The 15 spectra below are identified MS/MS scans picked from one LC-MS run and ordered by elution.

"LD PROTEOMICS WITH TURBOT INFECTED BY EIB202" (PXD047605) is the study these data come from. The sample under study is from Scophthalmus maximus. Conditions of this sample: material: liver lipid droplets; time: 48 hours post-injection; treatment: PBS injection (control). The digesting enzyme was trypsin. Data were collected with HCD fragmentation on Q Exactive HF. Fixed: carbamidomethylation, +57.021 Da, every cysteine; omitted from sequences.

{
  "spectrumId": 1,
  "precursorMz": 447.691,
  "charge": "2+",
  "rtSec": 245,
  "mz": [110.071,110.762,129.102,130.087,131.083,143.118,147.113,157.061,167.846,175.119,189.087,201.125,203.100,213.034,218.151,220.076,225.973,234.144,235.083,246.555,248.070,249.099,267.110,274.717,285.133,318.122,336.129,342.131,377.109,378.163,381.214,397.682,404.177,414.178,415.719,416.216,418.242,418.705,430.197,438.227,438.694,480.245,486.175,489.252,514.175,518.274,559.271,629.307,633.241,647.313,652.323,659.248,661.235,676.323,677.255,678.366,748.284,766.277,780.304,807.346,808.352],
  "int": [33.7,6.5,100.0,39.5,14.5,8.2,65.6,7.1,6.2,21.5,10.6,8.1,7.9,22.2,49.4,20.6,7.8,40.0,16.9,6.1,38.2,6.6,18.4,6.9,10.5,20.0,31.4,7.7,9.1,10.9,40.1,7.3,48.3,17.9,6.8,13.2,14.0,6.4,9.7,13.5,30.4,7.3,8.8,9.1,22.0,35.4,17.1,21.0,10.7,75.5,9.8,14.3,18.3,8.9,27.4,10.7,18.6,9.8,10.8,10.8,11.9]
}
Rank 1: SCEHFSK 99%
Explained intensity: 61%
Residues whose order the peaks leave open: none
Interpreted peaks:
mz,ion
147.113,y1 +K
234.144,y2 +S
381.214,y3 +F
518.274,y4 +H
647.313,y5 +E
807.346,y6 +C
404.177,y6++
248.070,b2 +SC
377.109,b3 +E
514.175,b4 +H
661.235,b5 +F
748.284,b6 +S
129.102,y1-H2O
130.087,y1-NH3
629.307,y5-H2O
220.076,a2
486.175,a4
633.241,a5
438.694,precursor-H2O++
249.099,internal EH-H2O
267.110,internal EH
285.133,internal HF
414.178,internal EHF
110.071,H immonium

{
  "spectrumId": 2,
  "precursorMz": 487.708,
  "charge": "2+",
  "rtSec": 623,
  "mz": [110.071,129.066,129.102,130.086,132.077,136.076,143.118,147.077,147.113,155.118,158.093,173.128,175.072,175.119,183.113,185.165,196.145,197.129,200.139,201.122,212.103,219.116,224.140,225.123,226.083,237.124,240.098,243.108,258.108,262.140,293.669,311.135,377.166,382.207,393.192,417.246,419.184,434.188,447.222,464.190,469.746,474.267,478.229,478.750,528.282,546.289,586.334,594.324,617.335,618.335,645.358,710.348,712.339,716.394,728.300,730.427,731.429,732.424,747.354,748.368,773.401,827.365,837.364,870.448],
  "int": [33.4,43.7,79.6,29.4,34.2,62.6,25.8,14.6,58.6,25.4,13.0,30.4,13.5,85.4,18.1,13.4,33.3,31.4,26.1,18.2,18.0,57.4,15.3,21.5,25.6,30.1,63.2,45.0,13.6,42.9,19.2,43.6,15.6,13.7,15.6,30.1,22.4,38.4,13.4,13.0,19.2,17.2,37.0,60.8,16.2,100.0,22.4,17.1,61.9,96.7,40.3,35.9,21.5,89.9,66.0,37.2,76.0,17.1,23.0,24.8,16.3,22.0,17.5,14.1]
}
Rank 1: M[Oxidation]VGYDMSR 90%
Explained intensity: 15%
Residues whose order the peaks leave open: G3-D5, M6-S7
Interpreted peaks:
mz,ion
175.119,y1 +R
393.192,y3 +MS
728.300,y6 +GYD
827.365,y7 +V
158.093,y1-NH3
183.113,b2-CH4SO
219.116,a2
136.076,Y immonium

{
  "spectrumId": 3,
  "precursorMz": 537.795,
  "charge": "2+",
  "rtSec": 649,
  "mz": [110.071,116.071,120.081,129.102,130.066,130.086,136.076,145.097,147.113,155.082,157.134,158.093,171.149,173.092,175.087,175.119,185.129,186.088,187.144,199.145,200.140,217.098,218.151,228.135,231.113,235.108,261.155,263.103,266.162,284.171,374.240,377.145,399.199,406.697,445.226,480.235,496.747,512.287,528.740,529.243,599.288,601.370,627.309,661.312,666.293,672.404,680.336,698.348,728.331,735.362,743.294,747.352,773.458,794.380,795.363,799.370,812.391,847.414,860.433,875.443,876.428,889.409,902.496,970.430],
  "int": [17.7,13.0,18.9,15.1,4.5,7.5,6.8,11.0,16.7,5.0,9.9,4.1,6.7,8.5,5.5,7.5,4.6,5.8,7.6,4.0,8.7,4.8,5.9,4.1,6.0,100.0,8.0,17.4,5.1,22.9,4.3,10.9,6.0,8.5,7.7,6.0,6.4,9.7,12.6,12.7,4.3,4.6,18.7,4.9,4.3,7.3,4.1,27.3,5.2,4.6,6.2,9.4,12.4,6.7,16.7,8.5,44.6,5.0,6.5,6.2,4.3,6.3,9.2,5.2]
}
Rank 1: ATETANIINK 90%
Explained intensity: 16%
Residues whose order the peaks leave open: A1-T2, N6-I7
Interpreted peaks:
mz,ion
147.113,y1 +K
261.155,y2 +N
374.240,y3 +I
601.370,y5 +NI
672.404,y6 +A
773.458,y7 +T
902.496,y8 +E
173.092,b2 +AT
129.102,y1-H2O
130.086,y1-NH3
155.082,b2-H2O
145.097,a2
Likely also present: DFNADIDHK, charge 2, m/z 537.75; its peaks: b2 263.103, y2 284.171, b3 377.145, y3 399.199, y4 512.287, y5 627.309, y6 698.348, y7 812.391

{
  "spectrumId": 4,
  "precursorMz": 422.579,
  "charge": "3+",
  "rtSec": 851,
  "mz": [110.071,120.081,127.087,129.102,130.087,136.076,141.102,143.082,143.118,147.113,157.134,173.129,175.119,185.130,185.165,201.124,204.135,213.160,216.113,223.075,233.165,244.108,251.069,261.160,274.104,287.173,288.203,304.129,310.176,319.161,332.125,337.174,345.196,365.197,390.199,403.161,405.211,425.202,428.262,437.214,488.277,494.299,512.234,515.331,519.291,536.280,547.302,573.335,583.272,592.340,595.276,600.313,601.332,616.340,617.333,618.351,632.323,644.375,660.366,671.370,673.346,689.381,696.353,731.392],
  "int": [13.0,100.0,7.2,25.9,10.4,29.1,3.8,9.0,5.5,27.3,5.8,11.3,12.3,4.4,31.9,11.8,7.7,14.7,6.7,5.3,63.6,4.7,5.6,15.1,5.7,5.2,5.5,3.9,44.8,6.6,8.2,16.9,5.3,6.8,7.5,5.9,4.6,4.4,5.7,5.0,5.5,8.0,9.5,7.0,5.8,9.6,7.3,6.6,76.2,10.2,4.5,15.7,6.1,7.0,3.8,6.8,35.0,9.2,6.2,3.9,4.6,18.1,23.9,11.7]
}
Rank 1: VLNHLPGTTVSK 90%
Explained intensity: 22%
Residues whose order the peaks leave open: V1-L2, N3-L5, P6-S11
Interpreted peaks:
mz,ion
147.113,y1 +K
689.381,y7
345.196,y7++
213.160,b2 +VL
129.102,y1-H2O
130.087,y1-NH3
671.370,y7-H2O
310.176,b3-NH3
185.165,a2
110.071,H immonium

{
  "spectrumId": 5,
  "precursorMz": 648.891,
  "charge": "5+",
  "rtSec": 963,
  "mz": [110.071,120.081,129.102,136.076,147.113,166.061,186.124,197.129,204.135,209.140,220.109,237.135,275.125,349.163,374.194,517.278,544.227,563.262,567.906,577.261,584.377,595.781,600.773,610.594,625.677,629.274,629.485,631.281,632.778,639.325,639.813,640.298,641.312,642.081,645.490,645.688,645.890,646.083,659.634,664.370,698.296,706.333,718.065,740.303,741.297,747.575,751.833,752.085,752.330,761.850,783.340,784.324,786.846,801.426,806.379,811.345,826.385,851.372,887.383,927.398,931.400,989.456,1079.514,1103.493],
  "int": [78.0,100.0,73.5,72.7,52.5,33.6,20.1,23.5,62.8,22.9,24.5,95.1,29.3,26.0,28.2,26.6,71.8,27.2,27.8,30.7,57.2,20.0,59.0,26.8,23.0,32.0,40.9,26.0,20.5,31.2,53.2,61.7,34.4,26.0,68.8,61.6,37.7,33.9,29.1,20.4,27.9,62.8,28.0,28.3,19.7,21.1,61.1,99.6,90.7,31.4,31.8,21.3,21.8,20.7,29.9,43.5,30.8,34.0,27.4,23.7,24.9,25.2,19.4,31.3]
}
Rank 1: VHHHADLSDHDHNDAQGFQYDHEAFLGK 90%
Explained intensity: 47%
Residues whose order the peaks leave open: V1-H2, H4-D6, L7-D11, H12-D14, G17-Q19, Y20-D21, E23-L26
Interpreted peaks:
mz,ion
147.113,y1 +K
204.135,y2 +G
664.370,y6
801.426,y7 +H
1079.514,y9 +YD
706.333,y12++ +GFQ
659.634,y17+++
237.135,b2 +VH
374.194,b3 +H
349.163,b6++ +HAD
632.778,b11++
544.227,b14+++ +HND
851.372,b15++ +A
567.906,b15+++
610.594,b16+++ +Q
129.102,y1-H2O
186.124,y2-H2O
595.781,y10-NH3++
761.850,y13-NH3++
209.140,a2
645.490,precursor-NH3^5
110.071,H immonium
120.081,F immonium
136.076,Y immonium
645.688,precursor-NH3^5 isotope
645.890,precursor-NH3^5 2nd isotope

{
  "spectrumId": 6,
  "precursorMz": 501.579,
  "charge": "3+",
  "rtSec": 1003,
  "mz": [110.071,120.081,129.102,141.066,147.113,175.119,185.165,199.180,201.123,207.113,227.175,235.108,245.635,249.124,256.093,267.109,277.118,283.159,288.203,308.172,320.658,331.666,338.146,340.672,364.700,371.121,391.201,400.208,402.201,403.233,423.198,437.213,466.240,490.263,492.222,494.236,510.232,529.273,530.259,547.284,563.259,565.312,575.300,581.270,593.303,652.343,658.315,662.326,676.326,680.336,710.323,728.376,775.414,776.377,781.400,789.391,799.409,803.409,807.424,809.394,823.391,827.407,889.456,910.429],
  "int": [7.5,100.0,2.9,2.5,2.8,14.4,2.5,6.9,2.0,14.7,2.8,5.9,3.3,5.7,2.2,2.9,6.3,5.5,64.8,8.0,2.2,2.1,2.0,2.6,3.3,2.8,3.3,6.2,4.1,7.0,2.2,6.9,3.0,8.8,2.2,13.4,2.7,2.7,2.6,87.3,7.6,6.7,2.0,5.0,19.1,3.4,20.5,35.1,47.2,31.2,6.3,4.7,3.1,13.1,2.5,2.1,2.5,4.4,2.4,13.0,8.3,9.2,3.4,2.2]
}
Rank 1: VAHEGVSFEGSDIR 99%
Explained intensity: 83%
Residues whose order the peaks leave open: V1-H3
Interpreted peaks:
mz,ion
175.119,y1 +R
288.203,y2 +I
403.233,y3 +D
490.263,y4 +S
245.635,y4++
547.284,y5 +G
676.326,y6 +E
823.391,y7 +F
910.429,y8 +S
308.172,b3 +VAH
437.213,b4 +E
494.236,b5 +G
593.303,b6 +V
680.336,b7 +S
340.672,b7++
827.407,b8 +F
529.273,y5-H2O
530.259,y5-NH3
658.315,y6-H2O
662.326,b7-H2O
331.666,b7-H2O++
809.394,b8-H2O
466.240,a5
565.312,a6
652.343,a7
799.409,a8
207.113,internal SF-CO
235.108,internal SF
249.124,internal FE-CO
267.109,internal HE
277.118,internal FE
338.146,internal AHE
423.198,internal HEGV
110.071,H immonium
120.081,F immonium

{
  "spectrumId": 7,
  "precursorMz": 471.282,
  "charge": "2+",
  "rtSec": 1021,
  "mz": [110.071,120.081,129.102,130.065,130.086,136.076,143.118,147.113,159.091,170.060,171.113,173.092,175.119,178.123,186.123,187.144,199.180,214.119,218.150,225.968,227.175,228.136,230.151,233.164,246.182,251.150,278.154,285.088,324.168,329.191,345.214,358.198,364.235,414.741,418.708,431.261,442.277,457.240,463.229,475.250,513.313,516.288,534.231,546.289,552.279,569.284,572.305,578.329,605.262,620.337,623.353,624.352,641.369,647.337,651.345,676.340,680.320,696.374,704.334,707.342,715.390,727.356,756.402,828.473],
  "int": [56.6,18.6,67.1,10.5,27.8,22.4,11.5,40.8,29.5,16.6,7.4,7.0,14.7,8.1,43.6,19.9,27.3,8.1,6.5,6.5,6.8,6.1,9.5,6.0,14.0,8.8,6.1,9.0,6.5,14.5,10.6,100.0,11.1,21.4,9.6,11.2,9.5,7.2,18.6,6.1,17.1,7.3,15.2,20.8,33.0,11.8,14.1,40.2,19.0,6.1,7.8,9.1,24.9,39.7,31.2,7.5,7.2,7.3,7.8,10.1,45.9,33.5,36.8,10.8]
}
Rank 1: ILHFGQVK 99%
Explained intensity: 41%
Residues whose order the peaks leave open: G5-Q6
Interpreted peaks:
mz,ion
147.113,y1 +K
246.182,y2 +V
431.261,y4 +GQ
578.329,y5 +F
715.390,y6 +H
358.198,y6++
828.473,y7 +L
414.741,y7++
227.175,b2 +IL
364.235,b3 +H
129.102,y1-H2O
130.086,y1-NH3
199.180,a2
110.071,H immonium
120.081,F immonium
Likely also present: VSHIDVITAEQAK, charge 3, m/z 470.92; its peaks: y2 218.150, b3 324.168, y4 475.250, y5 546.289, b5 552.279, y6 647.337, b6 651.345

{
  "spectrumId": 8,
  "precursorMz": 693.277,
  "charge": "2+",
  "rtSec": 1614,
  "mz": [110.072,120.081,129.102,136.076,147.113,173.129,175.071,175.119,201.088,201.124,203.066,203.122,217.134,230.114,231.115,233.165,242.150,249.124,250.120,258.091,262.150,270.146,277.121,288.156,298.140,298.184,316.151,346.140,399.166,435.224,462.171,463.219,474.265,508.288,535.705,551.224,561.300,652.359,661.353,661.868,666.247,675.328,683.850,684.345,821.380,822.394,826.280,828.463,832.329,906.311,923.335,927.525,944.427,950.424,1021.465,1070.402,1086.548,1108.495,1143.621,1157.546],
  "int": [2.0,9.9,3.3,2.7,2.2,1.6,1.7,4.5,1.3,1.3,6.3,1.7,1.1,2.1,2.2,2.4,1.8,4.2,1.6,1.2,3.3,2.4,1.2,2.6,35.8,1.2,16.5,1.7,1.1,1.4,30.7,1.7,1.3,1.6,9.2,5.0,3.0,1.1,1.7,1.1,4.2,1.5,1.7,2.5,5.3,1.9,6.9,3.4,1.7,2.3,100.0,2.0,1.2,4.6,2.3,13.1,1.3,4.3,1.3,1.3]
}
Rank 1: DSLFPCDCESR 99%
Explained intensity: 76%
Residues whose order the peaks leave open: D1-S2, C8-E9
Interpreted peaks:
mz,ion
175.119,y1 +R
262.150,y2 +S
551.224,y4 +CE
666.247,y5 +D
826.280,y6 +C
923.335,y7 +P
462.171,y7++
1070.402,y8 +F
535.705,y8++
203.066,b2 +DS
316.151,b3 +L
463.219,b4 +F
906.311,y7-NH3
298.140,b3-H2O
175.071,a2
288.156,a3
435.224,a4
173.129,internal SL-CO
201.124,internal SL
258.091,internal PC
120.081,F immonium

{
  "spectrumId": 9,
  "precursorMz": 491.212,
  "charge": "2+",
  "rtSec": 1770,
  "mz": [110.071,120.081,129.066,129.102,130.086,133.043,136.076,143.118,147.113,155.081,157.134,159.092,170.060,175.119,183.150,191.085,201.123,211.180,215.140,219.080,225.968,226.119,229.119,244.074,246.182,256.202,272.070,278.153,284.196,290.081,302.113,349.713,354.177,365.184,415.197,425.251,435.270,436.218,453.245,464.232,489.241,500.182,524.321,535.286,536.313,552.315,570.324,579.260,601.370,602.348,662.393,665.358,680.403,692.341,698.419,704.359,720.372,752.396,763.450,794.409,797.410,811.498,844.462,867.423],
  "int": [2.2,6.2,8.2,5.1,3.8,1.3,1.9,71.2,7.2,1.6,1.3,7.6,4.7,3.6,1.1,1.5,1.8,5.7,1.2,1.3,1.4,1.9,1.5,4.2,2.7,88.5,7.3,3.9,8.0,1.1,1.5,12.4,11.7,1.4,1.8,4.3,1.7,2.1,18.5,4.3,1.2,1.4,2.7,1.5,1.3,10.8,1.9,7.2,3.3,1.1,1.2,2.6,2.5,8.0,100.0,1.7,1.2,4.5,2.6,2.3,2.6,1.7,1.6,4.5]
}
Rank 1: ECLDWMK 90%
Explained intensity: 12%
Residues whose order the peaks leave open: E1-C2
Interpreted peaks:
mz,ion
147.113,y1 +K
278.153,y2 +M
464.232,y3 +W
579.260,y4 +D
692.341,y5 +L
290.081,b2 +EC
129.102,y1-H2O
130.086,y1-NH3
272.070,b2-H2O
500.182,b4-H2O
133.043,C(cam) immonium
159.092,W immonium

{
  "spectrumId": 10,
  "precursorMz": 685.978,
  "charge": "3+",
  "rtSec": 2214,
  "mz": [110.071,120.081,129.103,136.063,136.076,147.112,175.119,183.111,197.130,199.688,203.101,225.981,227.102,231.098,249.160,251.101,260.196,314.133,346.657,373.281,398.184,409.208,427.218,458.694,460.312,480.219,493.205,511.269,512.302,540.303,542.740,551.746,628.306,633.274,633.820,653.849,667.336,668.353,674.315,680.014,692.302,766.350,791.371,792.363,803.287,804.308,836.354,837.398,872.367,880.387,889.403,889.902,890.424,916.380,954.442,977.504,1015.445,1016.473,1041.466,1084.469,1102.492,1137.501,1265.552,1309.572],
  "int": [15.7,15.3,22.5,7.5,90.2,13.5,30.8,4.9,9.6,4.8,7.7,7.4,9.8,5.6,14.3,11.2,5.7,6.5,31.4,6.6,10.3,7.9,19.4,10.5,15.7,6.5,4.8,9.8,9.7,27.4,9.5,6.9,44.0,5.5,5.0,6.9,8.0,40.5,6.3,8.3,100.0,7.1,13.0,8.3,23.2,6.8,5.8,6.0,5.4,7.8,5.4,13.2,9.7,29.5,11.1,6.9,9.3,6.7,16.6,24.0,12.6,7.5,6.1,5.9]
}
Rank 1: DNHDGTYLVSYVPDM[Oxidation]TGR 90%
Explained intensity: 55%
Residues whose order the peaks leave open: D1-Y7, P13-D14, M15-G17
Interpreted peaks:
mz,ion
175.119,y1 +R
480.219,y4 +M[Oxidation]TG
692.302,y6 +PD
346.657,y6++
791.371,y7 +V
954.442,y8 +Y
1041.466,y9 +S
803.287,b7
916.380,b8 +L
458.694,b8++
1015.445,b9 +V
1102.492,b10 +S
551.746,b10++
1265.552,b11 +Y
633.274,b11++
628.306,y6-CH4SO
1084.469,b10-H2O
542.740,b10-H2O++
197.130,internal VP
251.101,internal SY
110.071,H immonium
136.076,Y immonium

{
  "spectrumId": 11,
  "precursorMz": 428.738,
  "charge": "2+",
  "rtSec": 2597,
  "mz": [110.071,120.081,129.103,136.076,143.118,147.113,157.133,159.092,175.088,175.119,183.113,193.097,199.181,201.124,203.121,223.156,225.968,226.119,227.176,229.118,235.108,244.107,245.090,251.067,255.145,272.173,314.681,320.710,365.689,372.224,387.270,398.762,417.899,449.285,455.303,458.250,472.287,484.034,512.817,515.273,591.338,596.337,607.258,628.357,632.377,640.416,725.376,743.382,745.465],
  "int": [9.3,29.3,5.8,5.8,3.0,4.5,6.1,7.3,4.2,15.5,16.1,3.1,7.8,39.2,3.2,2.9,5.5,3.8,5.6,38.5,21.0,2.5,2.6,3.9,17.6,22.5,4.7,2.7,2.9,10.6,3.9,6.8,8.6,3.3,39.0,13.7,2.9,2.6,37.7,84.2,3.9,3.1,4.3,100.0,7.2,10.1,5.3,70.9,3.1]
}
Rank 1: LDLGWPR 99%
Explained intensity: 59%
Residues whose order the peaks leave open: none
Interpreted peaks:
mz,ion
175.119,y1 +R
272.173,y2 +P
458.250,y3 +W
515.273,y4 +G
628.357,y5 +L
314.681,y5++
743.382,y6 +D
229.118,b2 +LD
255.145,y2-NH3
725.376,y6-H2O
201.124,a2
244.107,internal GW
159.092,W immonium

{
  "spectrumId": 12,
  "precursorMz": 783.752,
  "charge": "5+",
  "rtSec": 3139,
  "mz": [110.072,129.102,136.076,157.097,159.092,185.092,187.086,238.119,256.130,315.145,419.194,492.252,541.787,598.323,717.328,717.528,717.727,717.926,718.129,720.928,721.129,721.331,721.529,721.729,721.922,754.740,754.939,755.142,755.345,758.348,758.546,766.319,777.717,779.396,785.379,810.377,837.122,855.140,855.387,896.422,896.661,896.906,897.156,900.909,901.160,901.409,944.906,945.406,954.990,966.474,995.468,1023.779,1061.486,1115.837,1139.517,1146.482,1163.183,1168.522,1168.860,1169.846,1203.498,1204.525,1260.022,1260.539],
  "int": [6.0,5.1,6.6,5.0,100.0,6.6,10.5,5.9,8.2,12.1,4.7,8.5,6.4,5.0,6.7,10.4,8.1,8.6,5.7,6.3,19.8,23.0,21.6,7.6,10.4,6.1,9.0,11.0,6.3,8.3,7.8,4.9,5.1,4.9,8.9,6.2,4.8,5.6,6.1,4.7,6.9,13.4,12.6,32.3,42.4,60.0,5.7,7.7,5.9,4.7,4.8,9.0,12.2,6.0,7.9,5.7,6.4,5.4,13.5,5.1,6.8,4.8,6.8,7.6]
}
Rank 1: GAWPSAYLSVQHVIDCGNAGTCHGGDHTGVWEYANK 90%
Explained intensity: 45%
Residues whose order the peaks leave open: G1-W3, S9-V13, D15-A19, G20-H23, G24-T28, G29-V30, W31-K36
Interpreted peaks:
mz,ion
810.377,y6
966.474,y8 +GV
717.328,y13++
944.906,y17++
1203.498,y22++
1260.022,y23++ +I
1023.779,y28+++
1061.486,y29+++ +L
1115.837,y30+++ +Y
1139.517,y31+++ +A
1168.522,y32+++ +S
720.928,y33^5 +P
315.145,b3 +GAW
129.102,y1-H2O
238.119,internal PSA-H2O
256.130,internal PSA
419.194,internal PSAY
110.072,H immonium
136.076,Y immonium
159.092,W immonium
721.129,y33^5 isotope
721.331,y33^5 2nd isotope
721.529,y33^5 3rd isotope
945.406,y17++ isotope
1168.860,y32+++ isotope

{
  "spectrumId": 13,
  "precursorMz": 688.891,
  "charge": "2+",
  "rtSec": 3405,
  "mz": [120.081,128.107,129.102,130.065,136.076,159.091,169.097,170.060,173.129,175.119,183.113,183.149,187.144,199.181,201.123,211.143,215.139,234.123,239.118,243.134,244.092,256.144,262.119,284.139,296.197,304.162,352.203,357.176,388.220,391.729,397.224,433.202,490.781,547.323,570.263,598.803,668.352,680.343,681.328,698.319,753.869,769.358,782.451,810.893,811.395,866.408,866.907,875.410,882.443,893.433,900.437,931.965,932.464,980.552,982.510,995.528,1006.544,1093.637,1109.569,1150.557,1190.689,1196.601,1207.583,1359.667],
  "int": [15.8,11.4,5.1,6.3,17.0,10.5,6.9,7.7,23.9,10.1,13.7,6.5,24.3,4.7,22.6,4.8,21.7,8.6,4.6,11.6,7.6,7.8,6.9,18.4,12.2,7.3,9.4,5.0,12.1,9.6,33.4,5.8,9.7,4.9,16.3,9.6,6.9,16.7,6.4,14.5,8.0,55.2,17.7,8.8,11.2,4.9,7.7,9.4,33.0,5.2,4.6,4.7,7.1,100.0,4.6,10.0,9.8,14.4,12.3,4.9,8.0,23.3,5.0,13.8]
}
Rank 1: WPIPTPAVVGSPR 90%
Explained intensity: 29%
Residues whose order the peaks leave open: P4-T5, P6-P12
Interpreted peaks:
mz,ion
175.119,y1 +R
782.451,y8
391.729,y8++
980.552,y10 +PT
490.781,y10++
1093.637,y11 +I
547.323,y11++
1190.689,y12 +P
284.139,b2 +WP
397.224,b3 +I
256.144,a2
159.091,W immonium
Likely also present: VTLENFYSNLIAQHEER, charge 3, m/z 688.34; its peaks: b2 201.123, y2 304.162, y3 433.202, y4 570.263, y5 698.319, y6 769.358, y7 882.443, y8 995.528, y9 1109.569, y10 1196.601, y11 1359.667

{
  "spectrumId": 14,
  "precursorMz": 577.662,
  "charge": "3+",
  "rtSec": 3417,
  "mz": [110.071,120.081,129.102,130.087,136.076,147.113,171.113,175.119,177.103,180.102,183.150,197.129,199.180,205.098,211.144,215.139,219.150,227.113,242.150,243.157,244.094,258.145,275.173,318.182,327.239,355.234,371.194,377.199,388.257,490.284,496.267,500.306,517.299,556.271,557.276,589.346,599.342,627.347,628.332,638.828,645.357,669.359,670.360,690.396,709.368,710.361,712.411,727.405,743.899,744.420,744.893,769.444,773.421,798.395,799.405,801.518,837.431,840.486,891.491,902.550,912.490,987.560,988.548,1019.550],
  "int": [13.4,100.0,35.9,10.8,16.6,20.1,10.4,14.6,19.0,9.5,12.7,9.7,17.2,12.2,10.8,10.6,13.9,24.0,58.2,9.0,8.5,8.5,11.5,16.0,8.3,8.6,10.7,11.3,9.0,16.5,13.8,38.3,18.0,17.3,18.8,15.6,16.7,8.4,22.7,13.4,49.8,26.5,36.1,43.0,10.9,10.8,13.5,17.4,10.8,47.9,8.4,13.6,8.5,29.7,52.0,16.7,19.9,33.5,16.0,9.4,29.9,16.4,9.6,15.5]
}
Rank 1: VKEEIIGAFVQELQK 99%
Explained intensity: 46%
Residues whose order the peaks leave open: V1-I5
Interpreted peaks:
mz,ion
147.113,y1 +K
275.173,y2 +Q
388.257,y3 +L
517.299,y4 +E
645.357,y5 +Q
744.420,y6 +V
891.491,y7 +F
1019.550,y9 +GA
599.342,b5
712.411,b6 +I
769.444,b7 +G
840.486,b8 +A
987.560,b9 +F
129.102,y1-H2O
130.087,y1-NH3
258.145,y2-NH3
627.347,y5-H2O
628.332,y5-NH3
727.405,y6-NH3
743.899,y13-NH3++
211.144,b2-NH3
242.150,internal IGA
355.234,internal IIGA
371.194,internal QEL
120.081,F immonium
Likely also present: GFLM[Oxidation]TVIAMR, charge 2, m/z 577.81; its peaks: y1 175.119, b2 205.098, b3 318.182, y3 377.199, y4 490.284, y5 589.346, y6 690.396, y7 837.431

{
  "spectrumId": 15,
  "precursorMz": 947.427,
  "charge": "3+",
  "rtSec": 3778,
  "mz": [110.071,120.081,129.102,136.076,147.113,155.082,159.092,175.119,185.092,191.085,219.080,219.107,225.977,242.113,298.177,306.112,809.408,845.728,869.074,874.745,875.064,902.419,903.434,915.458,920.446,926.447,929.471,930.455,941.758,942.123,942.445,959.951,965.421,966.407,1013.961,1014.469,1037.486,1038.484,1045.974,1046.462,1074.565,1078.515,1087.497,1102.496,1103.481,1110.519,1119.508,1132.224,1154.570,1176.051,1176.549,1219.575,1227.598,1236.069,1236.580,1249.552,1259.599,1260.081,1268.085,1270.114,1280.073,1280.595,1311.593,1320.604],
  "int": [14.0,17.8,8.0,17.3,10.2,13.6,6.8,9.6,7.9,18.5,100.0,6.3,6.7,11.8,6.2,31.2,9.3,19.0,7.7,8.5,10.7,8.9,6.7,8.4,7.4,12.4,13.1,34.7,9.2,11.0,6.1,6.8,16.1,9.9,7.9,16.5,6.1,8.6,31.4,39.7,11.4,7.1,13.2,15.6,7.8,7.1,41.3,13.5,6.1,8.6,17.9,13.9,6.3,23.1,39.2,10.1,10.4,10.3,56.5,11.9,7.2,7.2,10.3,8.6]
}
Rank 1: M[Oxidation]ASPSLFGDDIQELAFHAEM[Oxidation]QSNNR 99%
Explained intensity: 57%
Residues whose order the peaks leave open: M1-A2, G8-D9, I11-L14, A18-E19, M20-N24
Interpreted peaks:
mz,ion
175.119,y1 +R
965.421,y8
1102.496,y9 +H
1249.552,y10 +F
1320.604,y11 +A
902.419,y15++
959.951,y16++ +D
1045.974,y18++ +GD
1119.508,y19++ +F
1176.051,y20++ +L
1219.575,y21++ +S
1268.085,y22++ +P
845.728,y22+++
1311.593,y23++ +S
874.745,y23+++
219.080,b2 +M[Oxidation]A
306.112,b3 +S
1038.484,b19++
1110.519,y19-H2O++
1259.599,y22-NH3++
155.082,b2-CH4SO
242.113,b3-CH4SO
1103.481,b20-NH3++
191.085,a2
941.758,precursor-NH3+++
185.092,internal SP
298.177,internal PSL
110.071,H immonium
120.081,F immonium
1176.549,y20++ isotope